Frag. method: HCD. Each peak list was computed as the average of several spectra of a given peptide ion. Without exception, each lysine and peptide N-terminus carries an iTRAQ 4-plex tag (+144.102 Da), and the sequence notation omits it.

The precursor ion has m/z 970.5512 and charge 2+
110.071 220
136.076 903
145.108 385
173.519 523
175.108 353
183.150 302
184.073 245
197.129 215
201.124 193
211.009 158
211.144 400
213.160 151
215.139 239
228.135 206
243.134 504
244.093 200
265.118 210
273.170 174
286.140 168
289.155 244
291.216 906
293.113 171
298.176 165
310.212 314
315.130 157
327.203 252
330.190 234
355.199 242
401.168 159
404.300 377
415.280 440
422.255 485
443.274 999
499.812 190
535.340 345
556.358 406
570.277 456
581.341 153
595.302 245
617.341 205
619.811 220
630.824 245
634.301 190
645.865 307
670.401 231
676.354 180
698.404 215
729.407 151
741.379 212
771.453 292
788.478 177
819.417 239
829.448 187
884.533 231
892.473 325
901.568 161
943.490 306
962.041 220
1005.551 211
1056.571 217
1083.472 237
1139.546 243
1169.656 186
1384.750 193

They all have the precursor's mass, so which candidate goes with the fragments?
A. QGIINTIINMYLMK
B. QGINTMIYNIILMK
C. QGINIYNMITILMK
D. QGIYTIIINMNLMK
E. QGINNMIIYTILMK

Selected: A, QGIINTIINMYLMK.

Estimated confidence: 0.99
Peak identities: 136.076 immonium Y, 145.108 cleaved tag, 273.170 b1, 291.216 y1, 330.190 b2, 415.280 a3, 422.255 y2, 443.274 b3, 535.340 y3, 556.358 b4, 670.401 b5, 698.404 y4, 771.453 b6, 829.448 y5, 884.533 b7, 943.490 y6, 962.041 p-NH3(2+), 1056.571 y7, 1169.656 y8, 1384.750 y10